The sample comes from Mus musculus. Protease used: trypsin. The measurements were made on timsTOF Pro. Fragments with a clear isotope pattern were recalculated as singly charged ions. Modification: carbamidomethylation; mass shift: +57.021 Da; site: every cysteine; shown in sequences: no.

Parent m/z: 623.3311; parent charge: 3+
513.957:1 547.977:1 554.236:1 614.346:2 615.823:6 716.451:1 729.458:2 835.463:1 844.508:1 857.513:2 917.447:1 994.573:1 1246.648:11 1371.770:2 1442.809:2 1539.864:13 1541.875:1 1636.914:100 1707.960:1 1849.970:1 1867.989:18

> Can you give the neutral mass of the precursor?
Applying (m/z − 1.00728) × 3 yields 1866.971 Da.

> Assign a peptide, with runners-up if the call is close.
CAPPAYLTHQQK(+86.04)VLR
Reliability: very likely

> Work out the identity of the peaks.
729.458 -> y5, 857.513 -> y6, 994.573 -> y7, 1371.770 -> y10, 1442.809 -> y11, 1539.864 -> y12, 513.957 -> y12+++, 1636.914 -> y13, 1707.960 -> y14, 1867.989 -> precursor